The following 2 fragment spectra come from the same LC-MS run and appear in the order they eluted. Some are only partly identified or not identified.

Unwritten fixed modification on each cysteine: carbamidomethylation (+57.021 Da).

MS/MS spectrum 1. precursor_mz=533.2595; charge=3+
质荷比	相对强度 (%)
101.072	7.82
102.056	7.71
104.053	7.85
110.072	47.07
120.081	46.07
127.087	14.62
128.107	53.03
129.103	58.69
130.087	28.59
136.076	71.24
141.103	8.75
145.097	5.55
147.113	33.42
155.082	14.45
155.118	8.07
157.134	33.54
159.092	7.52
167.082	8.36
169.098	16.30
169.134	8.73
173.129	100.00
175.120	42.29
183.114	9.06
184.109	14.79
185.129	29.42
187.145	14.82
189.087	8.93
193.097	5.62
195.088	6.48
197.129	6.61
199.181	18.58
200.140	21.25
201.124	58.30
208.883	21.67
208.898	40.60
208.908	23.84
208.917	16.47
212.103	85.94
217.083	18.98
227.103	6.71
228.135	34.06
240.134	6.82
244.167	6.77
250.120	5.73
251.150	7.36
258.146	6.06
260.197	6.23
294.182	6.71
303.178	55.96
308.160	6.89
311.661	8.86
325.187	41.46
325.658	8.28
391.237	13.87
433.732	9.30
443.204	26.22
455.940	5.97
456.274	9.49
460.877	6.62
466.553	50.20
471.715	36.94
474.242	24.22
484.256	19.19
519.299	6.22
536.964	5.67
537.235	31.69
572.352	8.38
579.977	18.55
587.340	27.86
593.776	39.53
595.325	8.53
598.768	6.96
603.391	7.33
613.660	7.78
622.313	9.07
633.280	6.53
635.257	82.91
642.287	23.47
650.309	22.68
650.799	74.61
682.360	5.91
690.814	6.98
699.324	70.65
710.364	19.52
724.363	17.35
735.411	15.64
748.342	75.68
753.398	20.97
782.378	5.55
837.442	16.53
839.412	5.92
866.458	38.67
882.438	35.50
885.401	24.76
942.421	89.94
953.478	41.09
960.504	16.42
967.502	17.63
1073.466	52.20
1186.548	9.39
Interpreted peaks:
mz,ion
175.120,y1 +R
303.178,y2 +Q
635.257,y5 +CGN(+0.98)
748.342,y6 +L
885.401,y7 +H
443.204,y7^2+
942.421,y8 +G
471.715,y8^2+
1073.466,y9 +M
537.235,y9^2+
1186.548,y10 +L
593.776,y10^2+
650.799,y11^2+ +N
699.324,y12^2+ +P
466.553,y12^3+
201.124,b2 +VT
642.287,y11-NH3^2+
690.814,y12-NH3^2+
183.114,b2-H2O
173.129,a2
325.187,int. PNL
650.309,int. PNLMGH
101.072,immonium Q
104.053,immonium M
110.072,immonium H
Proposed peptides:
  VTPNLMGHLCGN(+0.98)QR	95%
Chemical formula: C65H108N22O21S2 | Precursor error: +4.1 ppm | Stretches of unproven order: V1-T2, C10-N12

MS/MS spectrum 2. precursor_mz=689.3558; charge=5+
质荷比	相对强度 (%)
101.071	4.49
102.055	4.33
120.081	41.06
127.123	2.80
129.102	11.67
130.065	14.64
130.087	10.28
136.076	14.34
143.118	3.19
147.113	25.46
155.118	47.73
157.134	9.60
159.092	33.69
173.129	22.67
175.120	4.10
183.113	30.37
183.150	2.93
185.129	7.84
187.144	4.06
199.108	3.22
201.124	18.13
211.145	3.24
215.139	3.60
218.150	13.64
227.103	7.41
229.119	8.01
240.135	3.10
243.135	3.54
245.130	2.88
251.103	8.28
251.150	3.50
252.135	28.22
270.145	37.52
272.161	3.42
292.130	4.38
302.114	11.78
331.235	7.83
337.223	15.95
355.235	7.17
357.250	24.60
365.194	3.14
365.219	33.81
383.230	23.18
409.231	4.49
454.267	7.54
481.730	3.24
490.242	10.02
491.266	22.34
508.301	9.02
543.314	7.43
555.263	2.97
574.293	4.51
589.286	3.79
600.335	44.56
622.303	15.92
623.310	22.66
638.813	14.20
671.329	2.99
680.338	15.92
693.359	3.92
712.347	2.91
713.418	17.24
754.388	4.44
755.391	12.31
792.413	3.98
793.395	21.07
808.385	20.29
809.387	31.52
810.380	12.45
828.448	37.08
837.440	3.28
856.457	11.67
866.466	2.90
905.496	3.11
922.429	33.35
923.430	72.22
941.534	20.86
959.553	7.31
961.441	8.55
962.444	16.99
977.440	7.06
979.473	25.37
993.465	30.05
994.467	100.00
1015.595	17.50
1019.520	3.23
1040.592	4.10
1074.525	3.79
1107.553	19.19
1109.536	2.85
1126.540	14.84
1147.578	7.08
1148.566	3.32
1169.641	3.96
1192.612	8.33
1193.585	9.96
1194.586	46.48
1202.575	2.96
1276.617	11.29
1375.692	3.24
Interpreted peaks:
mz,ion
147.113,y1 +K
357.250,y3 +PI
543.314,y5 +GE
272.161,y5^2+
600.335,y6 +G
713.418,y7 +L
828.448,y8 +D
941.534,y9 +I
1040.592,y10 +V
1169.641,y11 +E
251.150,b2 +LH
365.194,b3 +N
793.395,b7
979.473,b8 +W
490.242,b8^2+
1126.540,b9 +F
129.102,y1-H2O
130.087,y1-NH3
962.444,b8-NH3
481.730,b8-NH3^2+
555.263,b9-NH3^2+
101.071,immonium Q
102.055,immonium E
120.081,immonium F
136.076,immonium Y
159.092,immonium W
Proposed peptides:
  LHNLNSNWFPEGSKPFIYQEVIDLGGEPIK with an M+1 precursor	65%
  LHNLNSNWFPEGSKPFIYQ(+0.98)EVIDLGGEPIK	25%
A deamidated peptide is hard to tell from a heavier isotope of the unmodified one.

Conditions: The analysed material came from Homo sapiens. The sample: material: stimulated saliva; extract: LysC and trypsin digest; method: nano-LC C18 reversed phase, Q Exactive HF, top12 DDA HCD. Cleavage enzyme: trypsin. The technique used to fragment the peptides was HCD.